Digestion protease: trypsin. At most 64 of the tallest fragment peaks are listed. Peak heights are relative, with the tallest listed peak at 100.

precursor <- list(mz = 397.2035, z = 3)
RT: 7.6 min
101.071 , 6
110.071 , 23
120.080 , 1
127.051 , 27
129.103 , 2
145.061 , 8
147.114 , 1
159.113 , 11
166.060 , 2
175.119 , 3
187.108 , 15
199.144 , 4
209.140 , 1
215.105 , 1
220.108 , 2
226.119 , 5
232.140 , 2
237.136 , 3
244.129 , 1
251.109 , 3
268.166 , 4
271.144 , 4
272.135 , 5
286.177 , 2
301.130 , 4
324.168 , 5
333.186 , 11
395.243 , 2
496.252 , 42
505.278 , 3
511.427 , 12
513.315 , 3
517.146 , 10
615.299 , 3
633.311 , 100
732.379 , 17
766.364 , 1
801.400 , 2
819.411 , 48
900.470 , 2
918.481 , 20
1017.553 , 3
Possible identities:
1) GDVVSVHYTGR (99%)
Modified residues: none; Chemical formula: C51H80N16O17; Calculated monoisotopic mass: 1188.5887 Da; Mass error: -0.1 ppm; Precursor neutral mass: 1188.589 Da; Order taken from the database: G1-D2
Assigned peaks: y_1 175.119, y_2 232.140, y_3 333.186, y_4 496.252, y_5 633.311, y_6 732.379, y_7 819.411, y_8 918.481, y_9 1017.553, y_5-H2O 615.299, y_7-H2O 801.400, y_8-H2O 900.470, a_2 145.061, a_3 244.129, int. VS-CO 159.113, int. VS 187.108, int. VV 199.144, int. VH-CO 209.140, int. DV 215.105, int. VH 237.136, int. VVS-H2O 268.166, int. VVS 286.177, int. HY 301.130, int. SVH 324.168, imm. H 110.071